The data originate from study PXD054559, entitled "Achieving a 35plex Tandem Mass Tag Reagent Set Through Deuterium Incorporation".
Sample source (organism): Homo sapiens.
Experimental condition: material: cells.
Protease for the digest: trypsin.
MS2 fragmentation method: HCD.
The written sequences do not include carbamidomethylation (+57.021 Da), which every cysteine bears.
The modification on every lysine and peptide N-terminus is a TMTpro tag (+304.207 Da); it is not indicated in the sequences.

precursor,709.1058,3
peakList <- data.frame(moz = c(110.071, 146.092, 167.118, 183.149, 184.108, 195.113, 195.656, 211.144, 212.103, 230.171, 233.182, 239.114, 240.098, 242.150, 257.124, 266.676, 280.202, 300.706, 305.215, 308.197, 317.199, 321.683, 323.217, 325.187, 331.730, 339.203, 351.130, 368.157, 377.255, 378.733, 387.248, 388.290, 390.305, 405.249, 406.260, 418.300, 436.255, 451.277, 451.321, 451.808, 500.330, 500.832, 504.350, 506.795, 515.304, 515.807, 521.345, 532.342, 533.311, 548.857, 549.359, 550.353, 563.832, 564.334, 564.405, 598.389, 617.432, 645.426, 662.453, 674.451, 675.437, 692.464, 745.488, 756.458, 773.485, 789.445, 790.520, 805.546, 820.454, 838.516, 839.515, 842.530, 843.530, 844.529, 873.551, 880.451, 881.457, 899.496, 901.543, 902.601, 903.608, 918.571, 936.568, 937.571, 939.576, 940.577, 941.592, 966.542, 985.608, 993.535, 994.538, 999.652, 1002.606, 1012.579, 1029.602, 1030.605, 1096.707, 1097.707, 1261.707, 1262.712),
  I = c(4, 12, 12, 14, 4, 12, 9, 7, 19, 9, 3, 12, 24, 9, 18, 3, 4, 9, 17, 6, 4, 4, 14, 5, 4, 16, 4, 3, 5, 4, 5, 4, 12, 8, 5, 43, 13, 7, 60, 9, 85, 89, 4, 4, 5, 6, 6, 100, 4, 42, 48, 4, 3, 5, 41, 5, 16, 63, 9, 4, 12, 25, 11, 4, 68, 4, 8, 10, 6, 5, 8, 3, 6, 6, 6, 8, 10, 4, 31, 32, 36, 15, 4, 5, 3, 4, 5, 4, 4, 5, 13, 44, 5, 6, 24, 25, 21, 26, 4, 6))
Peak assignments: 167.118: int PP-CO, 183.149: int PL-CO, 195.113: int PP, 211.144: int PL, 242.150: int LQ, 257.124: int QQ, 305.215: cleaved tag, 308.197: int PPL, 339.203: int PLQ, 390.305: a1+, 405.249: int PPPL, 418.300: b1+, 436.255: int PPLQ, 451.321: y1+, 451.808: y5++, 500.330: y6++, 500.832: y6++ iso1, 504.350: a2+, 532.342: b2+, 533.311: int PPPLQ, 548.857: y7++, 549.359: y7++ iso1, 564.405: y2+, 617.432: a3+, 645.426: b3+, 674.451: y3-H2O+, 675.437: y3-NH3+, 692.464: y3+, 745.488: a4+, 756.458: b4-NH3+, 773.485: b4+, 805.546: y4+, 873.551: a5+, 901.543: b5+, 902.601: y5+, 903.608: y5+ iso1, 999.652: y6+, 1012.579: b6-NH3+, 1029.602: b6+, 1030.605: b6+ iso1, 1096.707: y7+, 1097.707: y7+ iso1
Rank 1: INLQQQPPPLQIK
How sure: 0.99
Monoisotopic mass: 2124.2916 Da; Precursor error: +1.9 ppm; Explained intensity: 75%; Backbone bonds with an ion: 12 of 12; Protein: TOX high mobility group box family member 4 (TOX4, O94842); Residues: 482-494; Organism: Homo sapiens